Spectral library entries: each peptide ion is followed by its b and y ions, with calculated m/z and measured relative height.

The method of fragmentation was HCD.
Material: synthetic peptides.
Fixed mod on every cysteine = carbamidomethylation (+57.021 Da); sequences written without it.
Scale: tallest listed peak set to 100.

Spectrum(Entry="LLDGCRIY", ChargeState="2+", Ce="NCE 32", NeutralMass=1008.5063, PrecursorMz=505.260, ions={182.081: (3, "y1"), 227.175: (10, "b2"), 342.202: (2, "b3"), 451.266: (2, "y3"), 611.297: (3, "y4"), 668.318: (44, "y5"), 715.356: (3, "b6"), 783.345: (100, "y6"), 896.429: (24, "y7")})

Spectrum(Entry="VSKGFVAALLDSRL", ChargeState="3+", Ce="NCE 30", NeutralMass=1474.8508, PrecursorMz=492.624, ions={132.102: (6, "y1"), 187.108: (2, "b2"), 288.203: (2, "y2"), 302.177: (8, "y5++"), 345.203: (4, "b7++"), 358.719: (4, "y6++"), 372.224: (1, "b4"), 375.235: (62, "y3"), 380.721: (8, "b8++"), 490.262: (100, "y4"), 519.293: (5, "b5"), 603.346: (88, "y5"), 618.361: (9, "b6"), 688.898: (3, "y13++"), 689.398: (20, "b7"), 716.430: (29, "y6"), 760.435: (52, "b8"), 787.467: (16, "y7"), 858.504: (5, "y8"), 873.519: (15, "b9")})

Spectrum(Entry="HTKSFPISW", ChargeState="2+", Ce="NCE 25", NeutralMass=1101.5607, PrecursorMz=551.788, ions={205.097: (40, "y1"), 239.114: (9, "b2"), 292.129: (100, "y2"), 349.685: (8, "b6++"), 367.209: (3, "b3"), 405.213: (1, "y3"), 406.227: (37, "b7++"), 449.743: (48, "b8++"), 454.241: (2, "b4"), 502.266: (16, "y4"), 601.309: (16, "b5"), 649.334: (2, "y5"), 698.362: (3, "b6"), 811.446: (56, "b7"), 864.461: (7, "y7"), 898.478: (20, "b8"), 965.509: (11, "y8")})

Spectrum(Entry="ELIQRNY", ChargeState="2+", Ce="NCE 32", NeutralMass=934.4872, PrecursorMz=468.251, ions={182.081: (6, "y1"), 243.134: (17, "b2"), 296.124: (2, "y2"), 347.188: (4, "y5++"), 452.225: (34, "y3"), 580.284: (100, "y4"), 640.378: (1, "b5"), 693.368: (87, "y5"), 754.421: (3, "b6"), 806.452: (5, "y6")})

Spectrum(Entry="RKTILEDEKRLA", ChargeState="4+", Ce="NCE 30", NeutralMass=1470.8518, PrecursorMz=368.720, ions={193.629: (10, "b3++"), 203.139: (6, "y2"), 244.171: (12, "y4++"), 250.171: (12, "b4++"), 285.203: (63, "b2"), 308.692: (44, "y5++"), 359.240: (52, "y3"), 366.206: (27, "y6++"), 386.251: (19, "b3"), 428.748: (40, "b7++"), 430.727: (40, "y7++"), 487.269: (100, "y8++"), 487.335: (33, "y4"), 499.335: (35, "b4"), 543.811: (15, "y9++"), 612.419: (10, "b5"), 616.378: (21, "y5"), 731.405: (56, "y6"), 860.447: (27, "y7"), 973.531: (6, "y8")})

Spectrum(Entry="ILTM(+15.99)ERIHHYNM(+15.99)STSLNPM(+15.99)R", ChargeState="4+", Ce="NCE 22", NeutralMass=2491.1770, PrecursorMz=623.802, ions={419.207: (100, "y3"), 533.250: (80, "y4"), 587.280: (40, "b14+++"), 646.334: (40, "y5"), 692.000: (40, "b17+++"), 733.366: (60, "y6"), 756.010: (60, "y18+++"), 923.932: (60, "b15++"), 980.474: (40, "b16++")})

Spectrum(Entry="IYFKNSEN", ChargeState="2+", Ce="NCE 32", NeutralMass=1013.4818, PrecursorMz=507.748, ions={133.061: (49, "y1"), 277.155: (38, "b2"), 463.178: (12, "y4"), 591.273: (47, "y5"), 666.361: (10, "b5"), 738.342: (100, "y6"), 753.393: (37, "b6"), 901.405: (42, "y7")})

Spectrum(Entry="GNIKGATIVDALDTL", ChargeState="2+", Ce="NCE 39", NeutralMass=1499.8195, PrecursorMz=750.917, ions={132.102: (31, "y1"), 172.072: (62, "b2"), 233.150: (89, "y2"), 285.156: (34, "b3"), 348.177: (5, "y3"), 378.224: (8, "b8++"), 413.251: (11, "b4"), 427.758: (9, "b9++"), 470.272: (16, "b5"), 485.272: (13, "b10++"), 541.309: (38, "b6"), 642.357: (69, "b7"), 755.441: (100, "b8"), 854.509: (15, "b9"), 969.536: (45, "b10"), 1040.573: (21, "b11"), 1268.684: (2, "b13")})